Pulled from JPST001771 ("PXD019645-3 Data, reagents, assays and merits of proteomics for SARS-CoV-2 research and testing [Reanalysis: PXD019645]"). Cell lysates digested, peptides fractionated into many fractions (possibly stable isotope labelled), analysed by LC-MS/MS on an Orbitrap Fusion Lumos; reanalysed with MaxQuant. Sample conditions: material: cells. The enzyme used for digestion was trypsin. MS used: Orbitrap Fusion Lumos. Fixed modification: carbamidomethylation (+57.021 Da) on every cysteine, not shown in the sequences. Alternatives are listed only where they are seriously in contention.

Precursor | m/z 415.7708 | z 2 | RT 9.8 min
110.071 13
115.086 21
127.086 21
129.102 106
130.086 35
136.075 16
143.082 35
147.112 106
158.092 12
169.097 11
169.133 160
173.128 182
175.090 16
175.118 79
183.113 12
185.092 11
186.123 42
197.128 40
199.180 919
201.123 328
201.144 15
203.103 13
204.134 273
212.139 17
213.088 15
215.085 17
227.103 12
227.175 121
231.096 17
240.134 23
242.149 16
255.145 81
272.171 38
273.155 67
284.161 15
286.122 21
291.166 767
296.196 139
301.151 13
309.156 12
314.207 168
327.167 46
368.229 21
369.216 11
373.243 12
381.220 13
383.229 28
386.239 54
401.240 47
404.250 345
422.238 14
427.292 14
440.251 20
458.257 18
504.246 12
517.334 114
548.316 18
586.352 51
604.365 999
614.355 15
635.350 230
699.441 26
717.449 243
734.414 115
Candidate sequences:
- IISLLSGK [confident]
Elemental formula: C38H71N9O11
Calculated mass: 829.5273 Da
Matched intensity: 79%
Measured neutral mass: 829.527 Da
What each peak is: 129.102 y1-H2O | 130.086 y1-NH3 | 147.112 y1 | 173.128 IS-CO internal | 183.113 IS-H2O internal | 186.123 y2-H2O | 199.180 a2 | 201.123 IS internal | 204.134 y2 | 227.175 b2 | 273.155 y3-H2O | 291.166 y3 | 296.196 b3-H2O | 314.207 b3 | 386.239 y4-H2O | 401.240 SLLS internal | 404.250 y4 | 427.292 b4 | 517.334 y5 | 586.352 y6-H2O | 604.365 y6 | 699.441 y7-H2O | 717.449 y7